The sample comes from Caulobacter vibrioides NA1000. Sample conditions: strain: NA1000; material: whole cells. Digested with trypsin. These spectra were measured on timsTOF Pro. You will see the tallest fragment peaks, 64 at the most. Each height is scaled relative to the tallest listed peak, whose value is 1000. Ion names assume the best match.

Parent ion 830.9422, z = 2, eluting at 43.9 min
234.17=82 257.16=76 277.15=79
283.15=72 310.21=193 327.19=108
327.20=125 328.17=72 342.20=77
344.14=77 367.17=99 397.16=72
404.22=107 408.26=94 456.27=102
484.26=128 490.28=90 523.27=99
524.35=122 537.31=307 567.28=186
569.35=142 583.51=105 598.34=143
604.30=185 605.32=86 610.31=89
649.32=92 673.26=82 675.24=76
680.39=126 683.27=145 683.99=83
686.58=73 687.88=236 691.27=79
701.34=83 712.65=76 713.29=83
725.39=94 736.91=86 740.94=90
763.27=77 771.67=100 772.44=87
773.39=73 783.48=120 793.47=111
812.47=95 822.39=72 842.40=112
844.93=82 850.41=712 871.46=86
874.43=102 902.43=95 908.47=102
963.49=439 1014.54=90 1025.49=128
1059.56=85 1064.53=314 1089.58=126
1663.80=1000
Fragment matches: 310.21 = int. PVL | 367.17 = b4-H2O | 484.26 = b5 | 567.28 = y5 | 736.91 = y14 2+ | 793.47 = b8-H2O | 850.41 = y8 | 963.49 = y9 | 1064.53 = y10
Top candidate: MGVPVLTLPGESFASR
Estimated confidence: highly likely
Modified residues: none; Calculated mass: 1659.8654 Da; Share of listed intensity explained: 26%; Cleavages seen: 6 of 15; Source protein: protein O-GlcNAc transferase (CCNA_03834, A0A0H3CG57); Location: 513-528; Observed mass: 1659.870 Da; Stretches of unproven order: M1-G2, V3-V5, P9-E11, S12-R16